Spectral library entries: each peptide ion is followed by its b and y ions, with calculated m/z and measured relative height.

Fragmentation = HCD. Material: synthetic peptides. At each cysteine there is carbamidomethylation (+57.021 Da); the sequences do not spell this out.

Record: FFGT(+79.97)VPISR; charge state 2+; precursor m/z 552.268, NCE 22
175.119/3 <y1+>
262.151/7 <y2+>
295.144/49 <b2+>
352.166/12 <b3+>
472.288/100 <y4+>
478.734/33 <y8++>
533.180/4 <b4+>
571.356/23 <y5+>
632.248/8 <b5+>
752.370/5 <y6+>
809.392/77 <y7+>
956.460/6 <y8+>

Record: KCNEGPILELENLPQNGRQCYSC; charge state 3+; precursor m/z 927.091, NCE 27
179.048/41 <y1+>
266.081/27 <y2+>
429.144/7 <y3+>
456.734/3 <b8++>
521.255/11 <b9++>
532.218/5 <b4+>
577.797/9 <b10++>
589.240/4 <b5+>
635.259/76 <y10++>
642.319/14 <b11++>
691.801/4 <y11++>
699.340/11 <b12++>
755.882/28 <b13++>
799.377/18 <b7+>
912.461/12 <b8+>
930.356/10 <y7+>
1032.021/6 <b18++>
1041.503/23 <b9+>
1044.399/10 <y8+>
1096.050/6 <b19++>
1154.587/6 <b10+>
1172.457/5 <y9+>
1176.065/8 <b20++>
1257.597/12 <b21++>
1269.510/100 <y10+>
1283.630/12 <b11+>
1301.113/5 <b22++>
1397.673/7 <b12+>
1510.757/15 <b13+>

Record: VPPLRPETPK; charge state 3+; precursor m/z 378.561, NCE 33
147.113/13 <y1+>
197.128/9 <b2+>
244.166/46 <y2+>
345.213/6 <y3+>
420.751/5 <y7++>
469.277/100 <y8++>
517.803/15 <y9++>
571.309/5 <y5+>
727.410/3 <y6+>
840.494/6 <y7+>
937.547/13 <y8+>

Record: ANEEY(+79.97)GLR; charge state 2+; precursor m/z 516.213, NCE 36
175.119/43 <y1+>
186.087/43 <b2+>
288.203/8 <y2+>
315.130/4 <b3+>
345.224/43 <y3+>
588.254/100 <y4+>
717.297/52 <y5+>
846.339/21 <y6+>
960.382/5 <y7+>

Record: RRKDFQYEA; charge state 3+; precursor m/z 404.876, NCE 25
219.098/2 <y2+>
278.669/5 <b4++>
352.204/1 <b5++>
416.233/34 <b6++>
497.764/75 <b7++>
556.331/1 <b4+>
562.286/100 <b8++>